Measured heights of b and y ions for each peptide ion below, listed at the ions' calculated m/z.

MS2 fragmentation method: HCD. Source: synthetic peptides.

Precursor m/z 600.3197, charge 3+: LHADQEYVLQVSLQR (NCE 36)
• 175.119 <40%> (y1)
• 251.150 <25%> (b2)
• 252.150 <3%> (y4(2+))
• 303.178 <11%> (y2)
• 322.187 <16%> (b3)
• 347.661 <2%> (b6(2+))
• 416.262 <15%> (y3)
• 437.214 <12%> (b4)
• 503.294 <83%> (y4)
• 565.273 <23%> (b5)
• 602.362 <100%> (y5)
• 694.315 <90%> (b6)
• 730.421 <82%> (y6)
• 843.505 <66%> (y7)
• 857.379 <66%> (b7)
• 942.573 <13%> (y8)
• 956.447 <45%> (b8)
• 1069.531 <9%> (b9)

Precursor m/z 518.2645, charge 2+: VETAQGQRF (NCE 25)
• 166.086 <18%> (y1)
• 229.118 <54%> (b2)
• 322.187 <5%> (y2)
• 330.166 <14%> (b3)
• 404.209 <15%> (y7(2+))
• 435.725 <5%> (b8(2+))
• 507.267 <27%> (y4)
• 529.262 <5%> (b5)
• 635.326 <28%> (y5)
• 706.363 <23%> (y6)
• 807.411 <100%> (y7)
• 936.453 <13%> (y8)

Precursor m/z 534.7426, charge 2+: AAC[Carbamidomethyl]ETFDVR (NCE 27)
• 143.081 <26%> (b2)
• 175.119 <9%> (y1)
• 274.187 <82%> (y2)
• 303.112 <31%> (b3)
• 319.169 <1%> (y5(2+))
• 389.214 <14%> (y3)
• 432.155 <6%> (b4)
• 463.705 <100%> (y7(2+))
• 499.224 <10%> (y8(2+))
• 533.202 <3%> (b5)
• 536.283 <29%> (y4)
• 637.330 <80%> (y5)
• 766.373 <72%> (y6)
• 795.298 <2%> (b7)
• 926.404 <50%> (y7)
• 997.441 <2%> (y8)

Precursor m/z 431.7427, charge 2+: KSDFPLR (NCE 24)
• 175.119 <8%> (y1)
• 216.134 <5%> (b2)
• 331.161 <9%> (b3)
• 385.256 <15%> (y3)
• 478.230 <2%> (b4)
• 532.324 <42%> (y4)
• 647.351 <30%> (y5)
• 688.366 <3%> (b6)
• 734.383 <100%> (y6)

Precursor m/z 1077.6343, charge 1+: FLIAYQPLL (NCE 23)
• 261.160 <4%> (b2)
• 342.239 <19%> (y3)
• 374.244 <9%> (b3)
• 445.281 <16%> (b4)
• 470.297 <22%> (y4)
• 608.344 <22%> (b5)
• 633.361 <8%> (y5)
• 704.398 <8%> (y6)
• 736.403 <100%> (b6)
• 817.482 <4%> (y7)
• 833.456 <9%> (b7)
• 946.540 <21%> (b8)

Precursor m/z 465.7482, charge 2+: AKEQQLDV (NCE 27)
• 118.086 <60%> (y1)
• 200.139 <12%> (b2)
• 233.113 <41%> (y2)
• 407.209 <6%> (b7(2+))
• 457.241 <13%> (b4)
• 474.256 <9%> (y4)
• 585.299 <14%> (b5)
• 698.383 <20%> (b6)
• 813.410 <100%> (b7)

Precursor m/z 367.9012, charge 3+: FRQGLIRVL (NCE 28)
• 132.102 <4%> (y1)
• 216.621 <2%> (b3(2+))
• 231.170 <2%> (y2)
• 245.132 <5%> (b4(2+))
• 250.681 <2%> (y4(2+))
• 304.177 <8%> (b2)
• 387.271 <44%> (y3)
• 432.235 <4%> (b3)
• 436.267 <14%> (b7(2+))
• 477.814 <17%> (y8(2+))
• 485.801 <1%> (b8(2+))
• 489.257 <45%> (b4)
• 500.355 <100%> (y4)
• 602.341 <14%> (b5)
• 613.440 <7%> (y5)
• 670.461 <5%> (y6)
• 715.425 <1%> (b6)

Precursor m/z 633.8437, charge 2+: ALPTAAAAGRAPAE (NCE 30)
• 148.060 <2%> (y1)
• 185.128 <6%> (b2)
• 282.181 <1%> (b3)
• 316.150 <12%> (y3)
• 383.229 <2%> (b4)
• 387.187 <4%> (y4)
• 454.266 <5%> (b5)
• 493.257 <1%> (y11(2+))
• 525.303 <4%> (b6)
• 541.783 <100%> (y12(2+))
• 543.289 <3%> (y5)
• 596.340 <4%> (b7)
• 598.325 <2%> (y13(2+))
• 600.310 <34%> (y6)
• 667.377 <1%> (b8)
• 671.347 <39%> (y7)
• 742.384 <44%> (y8)
• 813.421 <43%> (y9)
• 880.500 <4%> (b10)
• 884.458 <35%> (y10)
• 951.537 <7%> (b11)
• 985.506 <15%> (y11)
• 1082.559 <17%> (y12)

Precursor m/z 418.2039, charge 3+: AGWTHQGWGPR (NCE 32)
• 129.066 <21%> (b2)
• 136.589 <1%> (y2(2+))
• 175.119 <12%> (y1)
• 272.172 <12%> (y2)
• 329.193 <40%> (y3)
• 419.209 <71%> (y7(2+))
• 469.733 <43%> (y8(2+))
• 515.273 <16%> (y4)
• 562.773 <7%> (y9(2+))
• 572.294 <80%> (y5)
• 591.284 <24%> (y10(2+))
• 700.353 <100%> (y6)
• 837.411 <43%> (y7)
• 938.459 <28%> (y8)

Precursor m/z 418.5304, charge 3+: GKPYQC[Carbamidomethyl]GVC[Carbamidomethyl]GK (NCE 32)
• 147.113 <10%> (y1)
• 182.586 <2%> (y3(2+))
• 186.124 <41%> (b2)
• 204.134 <27%> (y2)
• 283.176 <1%> (b3)
• 287.653 <2%> (b5(2+))
• 340.646 <4%> (y6(2+))
• 364.165 <100%> (y3)
• 446.240 <9%> (b4)
• 463.233 <15%> (y4)
• 520.255 <69%> (y5)
• 534.734 <8%> (y9(2+))
• 574.298 <6%> (b5)
• 680.285 <43%> (y6)
• 808.344 <10%> (y7)
• 971.407 <10%> (y8)

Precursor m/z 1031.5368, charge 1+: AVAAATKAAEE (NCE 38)
• 171.113 <47%> (b2)
• 242.150 <100%> (b3)
• 277.103 <3%> (y2)
• 313.187 <64%> (b4)
• 384.224 <22%> (b5)
• 485.272 <10%> (b6)
• 547.272 <19%> (y5)
• 613.367 <6%> (b7)
• 648.320 <5%> (y6)
• 684.404 <22%> (b8)
• 755.441 <3%> (b9)

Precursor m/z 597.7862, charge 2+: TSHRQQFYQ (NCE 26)
• 147.076 <27%> (y1)
• 189.087 <5%> (b2)
• 310.140 <33%> (y2)
• 326.146 <6%> (b3)
• 369.686 <23%> (b6(2+))
• 435.217 <2%> (y6(2+))
• 443.220 <89%> (b7(2+))
• 457.208 <7%> (y3)
• 482.247 <10%> (b4)
• 503.746 <42%> (y7(2+))
• 524.752 <100%> (b8(2+))
• 547.262 <10%> (y8(2+))
• 585.267 <2%> (y4)
• 610.306 <11%> (b5)
• 713.325 <2%> (y5)
• 738.364 <30%> (b6)
• 869.426 <15%> (y6)
• 885.433 <61%> (b7)
• 1006.485 <10%> (y7)
• 1048.496 <33%> (b8)

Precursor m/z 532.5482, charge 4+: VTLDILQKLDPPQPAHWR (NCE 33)
• 175.119 <6%> (y1)
• 201.123 <32%> (b2)
• 249.632 <3%> (y3(2+))
• 333.677 <15%> (y5(2+))
• 361.198 <6%> (y2)
• 429.234 <4%> (b4)
• 446.233 <11%> (y7(2+))
• 456.282 <1%> (b8(2+))
• 494.759 <85%> (y8(2+))
• 498.257 <8%> (y3)
• 542.318 <2%> (b5)
• 569.294 <6%> (y4)
• 605.328 <1%> (y15(3+))
• 666.347 <100%> (y5)
• 672.862 <5%> (y11(2+))
• 736.891 <2%> (y12(2+))
• 793.434 <4%> (y13(2+))
• 794.406 <10%> (y6)
• 849.976 <2%> (y14(2+))
• 891.458 <16%> (y7)
• 907.489 <5%> (y15(2+))
• 988.511 <33%> (y8)
• 1103.538 <2%> (y9)
• 1139.667 <2%> (b10)
• 1216.622 <1%> (y10)

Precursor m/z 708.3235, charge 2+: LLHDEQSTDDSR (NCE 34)
• 175.119 <15%> (y1)
• 262.151 <55%> (y2)
• 364.234 <21%> (b3)
• 377.178 <17%> (y3)
• 479.261 <7%> (b4)
• 593.253 <4%> (y5)
• 595.239 <100%> (y10(2+))
• 608.304 <4%> (b5)
• 651.781 <10%> (y11(2+))
• 680.285 <21%> (y6)
• 808.343 <14%> (y7)
• 937.386 <39%> (y8)
• 1052.413 <72%> (y9)
• 1154.496 <4%> (b10)
• 1189.472 <23%> (y10)